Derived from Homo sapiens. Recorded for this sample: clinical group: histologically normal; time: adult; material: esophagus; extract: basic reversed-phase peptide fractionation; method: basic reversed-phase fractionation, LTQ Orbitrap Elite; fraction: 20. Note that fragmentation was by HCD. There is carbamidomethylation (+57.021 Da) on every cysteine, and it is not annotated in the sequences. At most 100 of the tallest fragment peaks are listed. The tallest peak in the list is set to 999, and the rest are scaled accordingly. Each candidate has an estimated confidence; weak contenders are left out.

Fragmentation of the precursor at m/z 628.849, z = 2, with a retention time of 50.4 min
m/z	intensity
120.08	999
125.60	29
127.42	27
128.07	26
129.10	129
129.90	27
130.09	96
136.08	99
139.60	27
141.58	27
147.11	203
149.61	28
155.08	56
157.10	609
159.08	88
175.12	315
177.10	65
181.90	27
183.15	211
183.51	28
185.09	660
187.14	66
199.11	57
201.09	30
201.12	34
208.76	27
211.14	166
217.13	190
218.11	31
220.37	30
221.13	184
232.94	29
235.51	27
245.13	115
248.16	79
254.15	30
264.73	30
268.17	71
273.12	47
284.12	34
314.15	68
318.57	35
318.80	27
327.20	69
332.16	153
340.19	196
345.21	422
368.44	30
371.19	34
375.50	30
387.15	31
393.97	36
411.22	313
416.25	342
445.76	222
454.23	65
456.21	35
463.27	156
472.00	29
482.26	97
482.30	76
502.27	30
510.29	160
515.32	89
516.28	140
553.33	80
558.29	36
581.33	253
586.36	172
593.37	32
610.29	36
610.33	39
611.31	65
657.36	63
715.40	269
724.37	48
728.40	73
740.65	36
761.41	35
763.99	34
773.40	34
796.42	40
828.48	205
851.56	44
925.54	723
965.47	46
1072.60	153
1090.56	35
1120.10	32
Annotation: 147.11: y1+, 248.16: y2+, 345.21: y3+, 416.25: y4+, 515.32: y5+, 586.36: y6+, 715.40: y7+, 828.48: y8+, 925.54: y9+, 463.27: y9++, 1072.60: y10+, 185.09: b2+, 332.16: b3+, 129.10: y1-H2O+, 130.09: y1-NH3+, 327.20: y3-H2O+, 314.15: b3-H2O+, 724.37: b7-H2O+, 157.10: a2+, 183.15: internal-PL-CO, 199.11: internal-PT, 201.09: internal-EA, 211.14: internal-PL, 217.13: internal-PF-CO, 245.13: internal-PF, 268.17: internal-VAP, 340.19: internal-PLE, 371.19: internal-EAVA, 411.22: internal-PLEA, 510.29: internal-PLEAV, 581.33: internal-PLEAVA, 120.08: immonium F
Proposed peptide: SPFPLEAVAPTK [confident]
Chemical formula: C59H93N13O17
Theoretical neutral mass: 1255.6812 Da
Explained intensity: 71%
Backbone bonds with an ion: 10 of 11
Protein match: Filamin-A (FLNA, P21333)
Position in protein: 1055-1066